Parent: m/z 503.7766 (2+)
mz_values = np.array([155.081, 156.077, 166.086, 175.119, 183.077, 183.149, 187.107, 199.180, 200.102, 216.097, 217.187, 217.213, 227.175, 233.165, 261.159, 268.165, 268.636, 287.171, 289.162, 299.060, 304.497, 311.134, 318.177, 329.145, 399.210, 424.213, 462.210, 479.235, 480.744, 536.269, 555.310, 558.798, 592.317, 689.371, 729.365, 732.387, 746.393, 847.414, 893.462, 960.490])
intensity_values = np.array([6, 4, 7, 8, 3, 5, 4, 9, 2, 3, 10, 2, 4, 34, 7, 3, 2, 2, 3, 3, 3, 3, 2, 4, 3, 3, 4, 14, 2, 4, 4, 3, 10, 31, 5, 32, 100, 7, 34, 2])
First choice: IFGPIW(kyn)NR - 90%
Modified residues: oxidation to kynurenine on W6; Elemental formula: C48H71N13O11; Theoretical neutral mass: 1005.5396 Da; Share of listed intensity explained: 67%; Backbone bonds with an ion: 7 of 7; Protein's organism: Homo sapiens; Neutral mass: 1005.539 Da; Order taken from the database: none
Labelled peaks:
mz,ion
155.081,internal GP
175.119,y1
233.165,a2
261.159,b2
268.165,internal GPI
289.162,y2
318.177,b3
462.210,y3-NH3
479.235,y3
592.317,y4
689.371,y5
729.365,y6-NH3
746.393,y6
893.462,y7

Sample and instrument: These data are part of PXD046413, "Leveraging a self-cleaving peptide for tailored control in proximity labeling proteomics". The biological material was derived from Homo sapiens. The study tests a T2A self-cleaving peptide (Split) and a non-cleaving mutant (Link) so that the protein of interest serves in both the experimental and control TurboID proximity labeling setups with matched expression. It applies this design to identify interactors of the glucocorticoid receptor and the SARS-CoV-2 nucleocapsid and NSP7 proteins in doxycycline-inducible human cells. Sample details: material: cells; extract: streptavidin pull-down of biotinylated proteins. The sample was digested using trypsin. The spectra were recorded on Q Exactive HF. Peaks come from MaxQuant's processed lists, in which most multiply charged fragments are given as 1+.